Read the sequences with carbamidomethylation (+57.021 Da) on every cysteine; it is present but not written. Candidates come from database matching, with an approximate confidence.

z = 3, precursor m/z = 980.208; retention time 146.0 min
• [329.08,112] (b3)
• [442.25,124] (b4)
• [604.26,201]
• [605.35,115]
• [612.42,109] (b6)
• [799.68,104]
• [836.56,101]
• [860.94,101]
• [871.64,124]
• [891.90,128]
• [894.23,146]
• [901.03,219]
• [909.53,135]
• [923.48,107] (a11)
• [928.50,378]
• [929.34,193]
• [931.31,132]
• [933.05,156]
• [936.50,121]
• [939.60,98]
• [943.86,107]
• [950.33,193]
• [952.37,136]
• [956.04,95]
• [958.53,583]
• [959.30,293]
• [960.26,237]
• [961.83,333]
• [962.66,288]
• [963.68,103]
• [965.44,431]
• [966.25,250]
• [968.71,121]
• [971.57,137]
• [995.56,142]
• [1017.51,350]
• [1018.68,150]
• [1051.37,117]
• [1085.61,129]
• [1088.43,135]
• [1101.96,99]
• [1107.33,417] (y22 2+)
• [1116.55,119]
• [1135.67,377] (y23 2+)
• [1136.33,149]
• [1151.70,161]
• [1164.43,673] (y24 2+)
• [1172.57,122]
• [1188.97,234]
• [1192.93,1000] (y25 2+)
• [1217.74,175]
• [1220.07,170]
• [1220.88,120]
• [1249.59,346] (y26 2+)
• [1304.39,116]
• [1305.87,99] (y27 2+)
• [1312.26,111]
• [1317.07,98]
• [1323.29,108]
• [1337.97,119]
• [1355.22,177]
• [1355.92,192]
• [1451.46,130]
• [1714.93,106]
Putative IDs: {"[Carbamyl]-TLAIIGGGPAGYAAAVSAAQQGRNVLLIDK": "30%", "none of these": "70%"}
Neutral mass: 2937.602 Da

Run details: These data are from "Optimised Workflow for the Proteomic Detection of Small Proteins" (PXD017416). Taxon: Bacillus subtilis subsp. subtilis str. 168. For digestion, trypsin was used. Fragmented using CID. Expect fragment mass errors of up to 0.5 m/z.